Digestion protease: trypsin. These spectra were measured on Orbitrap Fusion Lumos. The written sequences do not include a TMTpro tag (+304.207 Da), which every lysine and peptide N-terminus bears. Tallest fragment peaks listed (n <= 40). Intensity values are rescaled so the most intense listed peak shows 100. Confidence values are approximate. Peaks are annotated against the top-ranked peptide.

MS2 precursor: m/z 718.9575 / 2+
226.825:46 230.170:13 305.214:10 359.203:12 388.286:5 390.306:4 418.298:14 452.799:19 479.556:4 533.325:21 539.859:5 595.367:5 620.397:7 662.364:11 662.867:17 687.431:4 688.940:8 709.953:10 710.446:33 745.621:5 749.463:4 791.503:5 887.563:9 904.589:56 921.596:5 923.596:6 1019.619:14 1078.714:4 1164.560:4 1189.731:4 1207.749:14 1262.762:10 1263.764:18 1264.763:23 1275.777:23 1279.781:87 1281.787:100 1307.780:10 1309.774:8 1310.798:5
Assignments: [(359.20, "y(3) +PSR"), (791.50, "y(4) +K"), (904.59, "y(5) +I"), (452.80, "y(5)++"), (1019.62, "y(6) +D"), (418.30, "b(1) +I"), (533.33, "b(2) +D"), (1078.71, "b(4) +IK"), (539.86, "b(4)++"), (887.56, "y(5)-NH3"), (390.31, "a(1)"), (709.95, "p-H2O++"), (710.45, "p-NH3++"), (305.21, "whole tag")]
First choice: IDIKPSR (90%)
Formula: C52[13C]14H115N13[15N]4O17; Theoretical neutral mass: 1435.9008 Da; Mass error: -0.2 ppm; Intensity explained: 32%; Measured neutral mass: 1435.900 Da; Order not fixed by the main ion series: P5-R7